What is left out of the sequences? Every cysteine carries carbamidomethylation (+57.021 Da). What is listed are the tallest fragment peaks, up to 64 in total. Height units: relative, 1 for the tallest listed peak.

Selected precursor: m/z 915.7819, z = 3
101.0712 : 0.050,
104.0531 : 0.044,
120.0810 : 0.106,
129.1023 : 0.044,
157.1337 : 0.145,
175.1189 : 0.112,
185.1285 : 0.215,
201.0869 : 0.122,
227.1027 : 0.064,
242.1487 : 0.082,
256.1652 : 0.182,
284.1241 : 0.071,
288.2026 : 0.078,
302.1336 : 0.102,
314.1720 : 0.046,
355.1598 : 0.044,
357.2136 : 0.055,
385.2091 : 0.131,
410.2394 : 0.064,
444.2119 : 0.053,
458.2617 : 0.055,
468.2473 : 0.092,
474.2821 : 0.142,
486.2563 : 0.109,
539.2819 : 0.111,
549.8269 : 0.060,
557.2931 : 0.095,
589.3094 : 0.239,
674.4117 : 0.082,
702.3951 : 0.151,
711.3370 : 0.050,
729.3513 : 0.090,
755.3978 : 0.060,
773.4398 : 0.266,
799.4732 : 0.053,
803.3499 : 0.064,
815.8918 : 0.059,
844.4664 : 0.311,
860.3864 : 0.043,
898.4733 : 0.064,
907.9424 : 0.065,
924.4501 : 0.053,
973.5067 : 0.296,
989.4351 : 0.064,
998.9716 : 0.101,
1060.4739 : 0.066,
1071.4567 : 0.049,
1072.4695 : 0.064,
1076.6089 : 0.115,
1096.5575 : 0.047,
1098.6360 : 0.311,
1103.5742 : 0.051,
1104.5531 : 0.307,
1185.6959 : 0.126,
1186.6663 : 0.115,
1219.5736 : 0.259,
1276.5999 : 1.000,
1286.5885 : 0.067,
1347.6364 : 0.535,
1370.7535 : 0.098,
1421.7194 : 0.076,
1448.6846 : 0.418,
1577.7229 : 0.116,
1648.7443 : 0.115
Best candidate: MNDNQSLMLQEAGQSPEVVATLLEK (60%)
Identified fragments: imm Q 101.0712, imm M 104.0531, y1-H2O 129.1023, y10++ 549.8269, y6 674.4117, b7 803.3499, y10 1098.6360, y11 1185.6959, y13 1370.7535

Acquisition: Proteolytic enzyme: trypsin. For these measurements the instrument was Orbitrap Exploris 480 and fragmentation was done by HCD.